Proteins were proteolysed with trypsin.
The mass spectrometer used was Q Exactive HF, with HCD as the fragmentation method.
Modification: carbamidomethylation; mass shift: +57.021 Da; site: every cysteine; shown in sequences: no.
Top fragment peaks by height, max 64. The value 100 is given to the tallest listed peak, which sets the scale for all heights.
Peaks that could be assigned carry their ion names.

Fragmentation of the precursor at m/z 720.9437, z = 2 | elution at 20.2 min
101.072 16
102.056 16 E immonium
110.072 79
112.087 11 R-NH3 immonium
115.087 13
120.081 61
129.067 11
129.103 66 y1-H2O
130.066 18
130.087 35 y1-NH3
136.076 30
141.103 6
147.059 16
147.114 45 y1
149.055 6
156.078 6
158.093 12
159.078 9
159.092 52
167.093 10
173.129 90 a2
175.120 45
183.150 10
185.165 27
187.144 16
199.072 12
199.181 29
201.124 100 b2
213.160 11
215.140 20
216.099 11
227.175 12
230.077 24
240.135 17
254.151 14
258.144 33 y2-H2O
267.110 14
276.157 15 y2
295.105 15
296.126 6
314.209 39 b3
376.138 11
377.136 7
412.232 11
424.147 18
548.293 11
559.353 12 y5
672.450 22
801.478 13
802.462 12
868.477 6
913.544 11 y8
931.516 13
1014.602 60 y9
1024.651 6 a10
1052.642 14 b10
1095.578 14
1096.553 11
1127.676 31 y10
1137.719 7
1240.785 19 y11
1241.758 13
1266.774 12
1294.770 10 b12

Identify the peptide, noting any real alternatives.
SLLITTRPVALEK
Conf.: 0.99
Competing matches: none found

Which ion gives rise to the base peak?
The peak at m/z 201.124 is the ion b2, which here means the first 2 residues (SL), charge 1+.